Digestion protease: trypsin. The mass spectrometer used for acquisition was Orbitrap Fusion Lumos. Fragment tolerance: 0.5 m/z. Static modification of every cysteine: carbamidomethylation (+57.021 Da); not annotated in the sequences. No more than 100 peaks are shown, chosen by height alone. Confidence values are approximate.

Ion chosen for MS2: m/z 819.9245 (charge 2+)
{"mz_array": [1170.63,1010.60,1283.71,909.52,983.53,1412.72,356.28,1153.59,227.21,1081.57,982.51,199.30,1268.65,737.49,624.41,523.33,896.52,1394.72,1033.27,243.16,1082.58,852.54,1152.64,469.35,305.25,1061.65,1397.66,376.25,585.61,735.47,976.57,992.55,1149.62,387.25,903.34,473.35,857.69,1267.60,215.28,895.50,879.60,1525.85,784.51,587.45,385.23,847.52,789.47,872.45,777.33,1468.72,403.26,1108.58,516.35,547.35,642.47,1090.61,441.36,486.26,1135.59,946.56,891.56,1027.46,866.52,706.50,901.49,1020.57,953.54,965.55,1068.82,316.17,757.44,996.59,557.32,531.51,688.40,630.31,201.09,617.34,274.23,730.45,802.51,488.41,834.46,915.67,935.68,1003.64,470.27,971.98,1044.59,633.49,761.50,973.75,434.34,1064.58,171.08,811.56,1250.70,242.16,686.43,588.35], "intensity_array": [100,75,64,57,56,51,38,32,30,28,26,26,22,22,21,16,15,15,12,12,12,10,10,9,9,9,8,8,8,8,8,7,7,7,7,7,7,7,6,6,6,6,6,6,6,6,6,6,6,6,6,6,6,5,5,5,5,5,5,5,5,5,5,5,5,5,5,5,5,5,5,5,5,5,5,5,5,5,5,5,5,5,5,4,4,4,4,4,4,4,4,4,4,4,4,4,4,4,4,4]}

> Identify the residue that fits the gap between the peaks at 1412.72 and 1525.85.
The two peaks differ by 113.13; this matches leucine or isoleucine (L/I), residue mass 113.08.

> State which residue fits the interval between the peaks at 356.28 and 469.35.
For a gap of 113.07, the match is leucine or isoleucine (L/I), with residue mass 113.08.

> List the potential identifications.
ILELCTGDLTFASAK
Posterior probability: 0.99

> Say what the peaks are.
y(3) = 305.25 | y(4) = 376.25 | y(5) = 523.33 | y(6) = 624.41 | y(7) = 737.49 | y(8) = 852.54 | y(9) = 909.52 | y(10) = 1010.60 | y(11) = 1170.63 | y(12) = 1283.71 | y(12)²⁺ = 642.47 | y(13) = 1412.72 | y(14) = 1525.85 | b(2) = 227.21 | b(3) = 356.28 | b(4) = 469.35 | b(6) = 730.45 | y(2)-NH3 = 201.09 | y(8)-H2O = 834.46 | y(9)-H2O = 891.56 | y(10)-H2O = 992.55 | y(11)-H2O = 1152.64 | y(11)-NH3 = 1153.59 | y(13)-H2O = 1394.72 | a(2) = 199.30 | a(4) = 441.36

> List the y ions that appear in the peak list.
y3, y4, y5, y6, y7, y8, y9, y10, y11, y12, y13 and y14.

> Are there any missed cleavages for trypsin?
No, none.

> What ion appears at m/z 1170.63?
At m/z 1170.63 the ion is y(11), which denotes the last 11 residues (CTGDLTFASAK), charge 1+.

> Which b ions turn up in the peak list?
b2, b3, b4 and b6.